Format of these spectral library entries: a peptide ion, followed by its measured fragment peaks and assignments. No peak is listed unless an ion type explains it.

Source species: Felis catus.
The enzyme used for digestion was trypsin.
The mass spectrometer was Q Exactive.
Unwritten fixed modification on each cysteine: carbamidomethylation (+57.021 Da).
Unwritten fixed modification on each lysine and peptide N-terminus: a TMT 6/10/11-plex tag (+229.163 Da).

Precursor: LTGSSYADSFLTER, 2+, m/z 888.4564
102.0557 2 imm(E)
112.0876 4 imm(R-NH3)
120.0811 40 imm(F)
136.0760 18 imm(Y)
158.0929 4 y1-NH3
175.1193 26 y1
230.1703 100 whole tag
315.2589 13 a1
343.2540 16 b1
444.3020 3 b2
473.3318 4 a3
675.3991 2 b5
752.3989 21 y6
838.4473 4 b6
867.4256 3 y7
879.4559 2 prec-H2O²⁺
879.9471 3 prec-NH3²⁺
1024.5238 13 b8
1332.6147 3 y12
1433.6455 4 y13
1434.6469 4 y13 M+1
Confidence: confident

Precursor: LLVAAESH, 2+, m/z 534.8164
102.0555 7 imm(E)
110.0717 100 imm(H)
143.0818 2 int(AA)
156.0769 98 y1
201.0888 1 int(AE)
225.0986 19 y2-H2O
230.1703 58 whole tag
243.1090 27 y2
315.2579 10 a1
343.2544 22 b1
354.1418 2 y3-H2O
372.1502 1 y3
428.3443 2 a2
456.3381 31 b2
525.8104 3 prec-H2O²⁺
527.4111 4 a3
555.4072 30 b3
598.4468 1 a4
626.4448 33 b4
669.4819 1 a5
697.4812 22 b5
826.5255 15 b6
913.5533 8 b7
Confidence: confident

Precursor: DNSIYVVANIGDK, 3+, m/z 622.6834
136.0759 91 imm(Y)
230.1703 100 whole tag
345.1991 8 b1
376.2755 63 y1
491.3029 12 y2
518.2806 6 a3
528.2580 3 b3-H2O
546.2718 28 b3
548.3253 62 y3
631.3613 13 a4
659.3572 54 b4
661.4139 4 y4
758.4204 7 y5-NH3
775.4483 9 y5
794.4194 7 a5
822.4188 63 b5
829.4559 8 y6-NH3
846.4863 8 y6
903.4727 3 b6-H2O
921.4843 34 b6
1020.5514 3 b7
Confidence: confident

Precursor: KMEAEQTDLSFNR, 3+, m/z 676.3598
101.0713 9 imm(Q)
102.0553 11 imm(E)
112.0871 12 imm(R-NH3)
120.0811 39 imm(F)
158.0924 15 y1-NH3
175.1191 65 y1
183.1129 4 int(LS-H2O)
201.1232 7 int(LS)
229.1179 3 int(DL)
230.1704 100 whole tag
272.1357 19 y2-NH3
289.1606 6 y2
294.2174 11 b1²⁺
359.7382 9 b2²⁺
419.2040 4 y3-NH3
424.2603 49 b3²⁺
436.2334 4 y3
459.7789 19 b4²⁺
523.2645 15 y4
524.3010 29 b5²⁺
587.4246 7 b1
588.3292 27 b6²⁺
619.3204 4 y5-NH3
636.3472 66 y5
638.8543 13 b7²⁺
670.3566 15 prec-H2O³⁺
670.6873 26 prec-NH3³⁺
687.3596 3 b8-H2O²⁺
687.8536 11 b8-NH3²⁺
696.3664 81 b8²⁺
751.3710 9 y6
752.9078 14 b9²⁺
787.4070 11 b10-H2O²⁺
796.4136 12 b10²⁺
852.4214 19 y7
963.4496 3 y8-NH3
980.4645 11 y8
1109.5153 4 y9
1180.5424 10 y10
1440.6233 4 y12
Confidence: confident

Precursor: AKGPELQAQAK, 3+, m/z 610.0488
101.0712 6 imm(Q)
230.1702 100 whole tag
301.2070 11 b1
358.2470 7 b3²⁺
376.2742 45 y1
447.3114 34 y2
471.2948 55 b5²⁺
527.8378 13 b6²⁺
575.3682 15 y3
591.8658 42 b7²⁺
604.0380 12 prec-H2O³⁺
604.3701 18 prec-NH3³⁺
627.3867 8 b8²⁺
646.4089 23 y4
691.4126 13 b9²⁺
764.4557 5 y10²⁺
774.4688 5 y5
Confidence: confident